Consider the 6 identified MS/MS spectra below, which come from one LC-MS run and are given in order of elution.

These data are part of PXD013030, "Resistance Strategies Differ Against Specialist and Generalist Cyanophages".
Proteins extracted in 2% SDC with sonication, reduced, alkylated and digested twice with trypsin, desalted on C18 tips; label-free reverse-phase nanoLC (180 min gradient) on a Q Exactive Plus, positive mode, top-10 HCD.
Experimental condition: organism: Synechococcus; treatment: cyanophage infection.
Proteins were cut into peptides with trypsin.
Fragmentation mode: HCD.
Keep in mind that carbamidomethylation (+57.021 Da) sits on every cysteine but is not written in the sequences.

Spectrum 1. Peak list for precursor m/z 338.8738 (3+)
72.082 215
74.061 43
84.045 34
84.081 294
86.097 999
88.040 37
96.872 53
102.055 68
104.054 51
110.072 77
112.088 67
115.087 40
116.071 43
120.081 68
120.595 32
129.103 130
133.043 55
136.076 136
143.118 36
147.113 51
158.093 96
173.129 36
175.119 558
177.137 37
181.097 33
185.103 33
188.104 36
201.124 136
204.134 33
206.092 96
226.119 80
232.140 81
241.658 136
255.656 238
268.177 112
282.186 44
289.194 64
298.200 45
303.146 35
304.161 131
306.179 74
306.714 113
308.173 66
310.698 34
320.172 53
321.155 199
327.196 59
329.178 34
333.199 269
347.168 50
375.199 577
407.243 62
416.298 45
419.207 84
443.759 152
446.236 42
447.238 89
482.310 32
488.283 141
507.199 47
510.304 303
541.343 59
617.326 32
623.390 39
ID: KRIEIAER
Reliability: 99%
Close rivals: n/a
Explained intensity: 57%
Order not fixed by the main ion series: R2-I3
Ion assignments:
86.097 imm L/I
375.199 y3
175.119 y1
510.304 b4-NH3
84.081 imm K-NH3
333.199 prec-NH3(3+)
255.656 b4-NH3(2+)
443.759 y7(2+)
488.283 y4
304.161 y2
268.177 b2-NH3
158.093 y1-NH3
102.055 imm E
112.088 imm R-NH3
623.390 b5-NH3
188.104 y3(2+)
84.045 imm E-H2O
617.326 y5

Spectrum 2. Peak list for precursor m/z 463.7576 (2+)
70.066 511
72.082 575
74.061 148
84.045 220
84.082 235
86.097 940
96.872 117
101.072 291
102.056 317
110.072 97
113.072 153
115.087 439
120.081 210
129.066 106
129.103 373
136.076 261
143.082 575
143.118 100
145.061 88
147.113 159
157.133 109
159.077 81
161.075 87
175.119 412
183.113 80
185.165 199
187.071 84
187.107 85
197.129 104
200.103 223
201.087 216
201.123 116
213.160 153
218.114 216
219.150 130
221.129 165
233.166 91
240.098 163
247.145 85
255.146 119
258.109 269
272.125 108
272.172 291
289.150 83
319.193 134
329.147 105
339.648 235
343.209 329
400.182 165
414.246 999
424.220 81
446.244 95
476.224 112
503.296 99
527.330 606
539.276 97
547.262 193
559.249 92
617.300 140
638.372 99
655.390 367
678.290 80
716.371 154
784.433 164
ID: AAEQIAAPR
Reliability: 99%
Close rivals: n/a
Explained intensity: 55%
Order not fixed by the main ion series: none
Ion assignments:
414.246 y4
86.097 imm L/I
527.330 y5
143.082 b2
70.066 imm P
115.087 a2
175.119 y1
655.390 y6
343.209 y3
102.056 imm E
101.072 imm Q
272.172 y2
258.109 EQ internal
84.045 imm E-H2O
201.087 AE internal
400.182 b4
784.433 y7
240.098 EQ-H2O internal
255.146 y2-NH3
272.125 b3
329.147 AEQ internal

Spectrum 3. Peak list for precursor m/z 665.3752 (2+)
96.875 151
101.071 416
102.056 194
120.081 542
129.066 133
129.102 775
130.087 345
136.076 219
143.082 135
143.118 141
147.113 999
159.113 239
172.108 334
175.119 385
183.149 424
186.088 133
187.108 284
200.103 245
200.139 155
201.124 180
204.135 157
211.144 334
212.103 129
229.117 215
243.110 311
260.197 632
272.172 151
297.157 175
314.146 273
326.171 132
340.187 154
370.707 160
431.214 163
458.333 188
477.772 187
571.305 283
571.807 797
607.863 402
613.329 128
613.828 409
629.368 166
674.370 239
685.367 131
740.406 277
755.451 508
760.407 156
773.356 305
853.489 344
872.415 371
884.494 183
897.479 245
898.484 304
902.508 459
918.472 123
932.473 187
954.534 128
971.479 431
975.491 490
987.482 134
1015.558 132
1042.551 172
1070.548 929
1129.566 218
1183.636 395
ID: DVGLSREDVVIK
Reliability: 90%
Close rivals: n/a
Explained intensity: 32%
Order not fixed by the main ion series: V2-D8
Ion assignments:
147.113 y1
1070.548 b10
129.102 y1-H2O
260.197 y2
971.479 b9
607.863 y11(2+)
1183.636 b11
872.415 b8
130.087 y1-NH3
187.108 a2
102.056 imm E
458.333 y4
1042.551 a10

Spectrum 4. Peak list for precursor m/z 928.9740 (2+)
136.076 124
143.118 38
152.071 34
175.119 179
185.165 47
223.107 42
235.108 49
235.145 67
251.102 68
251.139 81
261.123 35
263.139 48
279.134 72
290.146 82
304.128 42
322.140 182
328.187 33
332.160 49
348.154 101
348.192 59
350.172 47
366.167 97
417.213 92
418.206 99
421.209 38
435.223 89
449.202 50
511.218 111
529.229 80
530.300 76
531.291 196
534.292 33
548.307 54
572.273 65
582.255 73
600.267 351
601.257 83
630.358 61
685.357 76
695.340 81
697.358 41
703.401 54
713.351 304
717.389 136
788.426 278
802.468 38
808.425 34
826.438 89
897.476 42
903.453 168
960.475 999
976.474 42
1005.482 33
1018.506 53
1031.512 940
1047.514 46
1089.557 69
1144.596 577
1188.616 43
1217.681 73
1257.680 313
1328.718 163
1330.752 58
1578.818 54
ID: YASYALVAADSTILNER
Reliability: 90%
Close rivals: n/a
Explained intensity: 13%
Order not fixed by the main ion series: Y1-A2, Y4-L6, A9-I13, N15-E16
Ion assignments:
531.291 y4
322.140 b3
175.119 y1
136.076 imm Y
418.206 y3
1089.557 y10
1018.506 y9
235.108 b2
1188.616 y11
304.128 b3-H2O

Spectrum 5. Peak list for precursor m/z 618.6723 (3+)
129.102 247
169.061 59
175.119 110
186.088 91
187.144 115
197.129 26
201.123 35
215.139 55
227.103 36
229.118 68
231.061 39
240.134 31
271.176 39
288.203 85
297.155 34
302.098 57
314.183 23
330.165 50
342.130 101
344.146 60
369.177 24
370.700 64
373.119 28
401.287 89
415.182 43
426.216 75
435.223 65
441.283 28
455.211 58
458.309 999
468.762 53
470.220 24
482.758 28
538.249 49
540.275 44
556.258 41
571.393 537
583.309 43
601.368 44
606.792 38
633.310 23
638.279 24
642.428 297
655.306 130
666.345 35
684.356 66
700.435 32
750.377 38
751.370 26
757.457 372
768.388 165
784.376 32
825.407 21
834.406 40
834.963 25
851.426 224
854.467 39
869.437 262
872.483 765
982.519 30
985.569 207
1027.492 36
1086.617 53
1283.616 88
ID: GQKPEDLTLDDALGLLR
Reliability: 99%
Close rivals: n/a
Explained intensity: 87%
Order not fixed by the main ion series: G1-Q2, P4-E5
Ion assignments:
458.309 y4
872.483 y8
571.393 y5
757.457 y7
642.428 y6
869.437 b8
851.426 b8-H2O
985.569 y9
768.388 b7
655.306 b6
187.144 LT-CO internal
175.119 y1
342.130 PED internal
186.088 b2
401.287 y3
1283.616 b12
288.203 y2
426.216 b8-H2O(2+)
229.118 DL internal
435.223 b8(2+)
344.146 LDD internal
169.061 b2-NH3
455.211 PEDL internal
302.098 DDA internal
215.139 LT internal
1086.617 y10
330.165 DLT internal
540.275 b5
415.182 LDDA internal
556.258 PEDLT internal
271.176 y2-NH3
854.467 y8-H2O
231.061 DD internal
606.792 b11(2+)
750.377 b7-H2O
227.103 PE internal
201.123 DL-CO internal
297.155 b3-NH3
982.519 b9
441.283 y4-NH3
482.758 b9-H2O(2+)
751.370 b7-NH3
197.129 LT-H2O internal
834.963 y15(2+)
638.279 b6-NH3
633.310 b12-H2O(2+)
314.183 b3

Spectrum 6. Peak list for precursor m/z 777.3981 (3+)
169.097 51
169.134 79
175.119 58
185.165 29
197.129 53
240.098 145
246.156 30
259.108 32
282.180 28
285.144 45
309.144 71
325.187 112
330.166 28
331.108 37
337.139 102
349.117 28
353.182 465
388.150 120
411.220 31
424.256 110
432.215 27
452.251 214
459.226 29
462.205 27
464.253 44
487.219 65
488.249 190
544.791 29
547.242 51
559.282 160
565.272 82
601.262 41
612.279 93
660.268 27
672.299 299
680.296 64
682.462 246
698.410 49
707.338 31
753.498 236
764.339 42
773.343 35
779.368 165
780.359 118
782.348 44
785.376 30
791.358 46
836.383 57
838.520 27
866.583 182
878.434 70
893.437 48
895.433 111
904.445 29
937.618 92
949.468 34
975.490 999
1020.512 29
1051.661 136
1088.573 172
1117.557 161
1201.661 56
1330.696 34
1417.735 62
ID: (-17.03)-QQLVCSTLSEILPVVDNFER
Reliability: 99%
Close rivals: n/a
Explained intensity: 55%
Order not fixed by the main ion series: Q1-Q2, S6-L8, N17-E19
Ion assignments:
975.490 y8
353.182 b3
452.251 b4
488.249 y8(2+)
1088.573 y9
779.368 y6
240.098 b2
325.187 a3
895.433 b8-H2O
424.256 a4
612.279 b5
565.272 y4
169.134 PV-CO internal
878.434 y7
680.296 y5
1417.735 y12
175.119 y1
1201.661 y10
197.129 PV internal
782.348 b7-H2O
331.108 CST-H2O internal
1330.696 y11
544.791 y9(2+)
349.117 CST internal
330.166 LSE internal
462.205 CSTL internal